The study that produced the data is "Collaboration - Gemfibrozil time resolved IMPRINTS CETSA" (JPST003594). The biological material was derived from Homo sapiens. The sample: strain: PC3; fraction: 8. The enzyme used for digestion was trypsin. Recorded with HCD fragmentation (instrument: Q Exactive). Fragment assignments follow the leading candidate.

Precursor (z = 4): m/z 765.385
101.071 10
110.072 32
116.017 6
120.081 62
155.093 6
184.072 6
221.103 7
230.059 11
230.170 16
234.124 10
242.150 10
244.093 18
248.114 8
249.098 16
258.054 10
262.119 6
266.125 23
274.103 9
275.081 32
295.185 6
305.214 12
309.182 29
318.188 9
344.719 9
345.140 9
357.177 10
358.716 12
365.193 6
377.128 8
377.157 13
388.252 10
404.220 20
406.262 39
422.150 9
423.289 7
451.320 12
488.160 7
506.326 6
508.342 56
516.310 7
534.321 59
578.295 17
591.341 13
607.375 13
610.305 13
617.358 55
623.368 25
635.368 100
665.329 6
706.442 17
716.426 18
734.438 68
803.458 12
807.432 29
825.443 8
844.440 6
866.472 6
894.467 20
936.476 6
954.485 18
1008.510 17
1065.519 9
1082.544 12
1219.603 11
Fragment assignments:
- y1 +K(+304.21), 451.320
- y2 +G, 508.342
- y3 +D, 623.368
- y4 +W(+15.99), 825.443
- y5 +E, 954.485
- y6 +Q, 1082.544
- y7 +H, 1219.603
- y7^2, 610.305
- y12^2, 844.440
- b1 +(+304.21)-T, 406.262
- b2 +Q, 534.321
- b3 +T, 635.368
- b4 +V, 734.438
- b5 +C(+57.02), 894.467
- b6 +N, 1008.510
- y4-H2O, 807.432
- y4-H2O^2, 404.220
- y5-H2O, 936.476
- y6-NH3, 1065.519
- y8-H2O^2, 665.329
- b2-H2O, 516.310
- b3-H2O, 617.358
- b4-H2O, 716.426
- a2, 506.326
- a3, 607.375
- a4, 706.442
- a5, 866.472
- int NF-CO, 234.124
- int GAL, 242.150
- int DGA, 244.093
- int NF, 262.119
- int QH, 266.125
- int TDG, 274.103
- int C(+57.02)N, 275.081
- int TDGA, 345.140
- int DGAL, 357.177
- int VQH, 365.193
- int C(+57.02)NF, 422.150
- imm(Q), 101.071
- imm(H), 110.072
- imm(F), 120.081
- whole tag, 305.214
Peptide matches: {"(+304.21)-TQTVC(+57.02)NFTDGALVQHQEW(+15.99)DGK(+304.21)": "highly likely"}
Intensity explained: 79%
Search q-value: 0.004
Measured neutral mass: 3057.511 Da